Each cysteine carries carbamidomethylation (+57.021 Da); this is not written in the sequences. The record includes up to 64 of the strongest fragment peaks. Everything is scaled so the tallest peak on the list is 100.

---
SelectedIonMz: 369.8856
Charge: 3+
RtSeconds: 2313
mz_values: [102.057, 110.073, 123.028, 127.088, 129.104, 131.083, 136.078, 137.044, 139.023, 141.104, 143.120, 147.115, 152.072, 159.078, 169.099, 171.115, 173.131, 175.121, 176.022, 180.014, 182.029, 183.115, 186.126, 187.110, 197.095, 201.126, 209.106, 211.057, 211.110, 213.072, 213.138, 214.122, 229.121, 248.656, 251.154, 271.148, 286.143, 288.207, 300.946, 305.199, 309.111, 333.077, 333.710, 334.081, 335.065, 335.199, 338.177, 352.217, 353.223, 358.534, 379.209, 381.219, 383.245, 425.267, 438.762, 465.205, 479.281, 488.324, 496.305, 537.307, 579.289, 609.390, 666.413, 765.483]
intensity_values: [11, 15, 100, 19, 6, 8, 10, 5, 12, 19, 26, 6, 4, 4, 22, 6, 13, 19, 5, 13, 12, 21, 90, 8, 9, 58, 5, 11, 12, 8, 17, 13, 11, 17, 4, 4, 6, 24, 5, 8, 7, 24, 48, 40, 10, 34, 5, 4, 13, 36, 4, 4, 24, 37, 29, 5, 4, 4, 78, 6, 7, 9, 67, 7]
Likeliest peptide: NVEVGIAHIR
Chance of being right: 0.99
Runners-up: none close
Mods: none | Monoisotopic mass: 1106.6196 Da | Precursor error: +13.8 ppm | Explained intensity: 56% | Backbone bonds with an ion: 8 of 9 | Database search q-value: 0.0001 | From protein: Small ribosomal subunit protein uS11 (rpsK, A0AAW9K0P6) | Position in protein: 15-24 | Organism: Carnobacterium maltaromaticum
Ion assignments:
- immonium E, 102.057
- immonium H, 110.073
- internal GI-CO, 143.120
- internal GI, 171.115
- y_1, 175.121
- a_2, 186.126
- b_2-NH3, 197.095
- internal VE-CO, 201.126
- internal AH, 209.106
- internal VE-H2O, 211.110
- y_3 2+, 213.138
- b_2, 214.122
- internal VE, 229.121
- y_4 2+, 248.656
- internal HI, 251.154
- internal EVG, 286.143
- y_2, 288.207
- y_5 2+, 305.199
- y_6 2+, 333.710
- y_7 2+, 383.245
- y_3, 425.267
- y_8-H2O 2+, 438.762
- y_4-NH3, 479.281
- y_4, 496.305
- y_5, 609.390
- y_6, 666.413
- y_7, 765.483

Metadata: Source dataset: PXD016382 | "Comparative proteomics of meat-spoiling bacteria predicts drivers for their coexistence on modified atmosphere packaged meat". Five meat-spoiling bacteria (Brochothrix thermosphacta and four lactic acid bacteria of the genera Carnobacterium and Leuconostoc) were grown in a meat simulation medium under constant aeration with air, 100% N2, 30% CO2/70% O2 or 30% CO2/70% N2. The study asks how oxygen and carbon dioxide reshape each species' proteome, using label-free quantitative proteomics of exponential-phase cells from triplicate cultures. Conditions of this sample: material: bacterial cells; medium: meat simulation medium; time: exponential growth phase. For digestion, trypsin was used. Fragmentation: HCD; instrument: Q Exactive HF-X.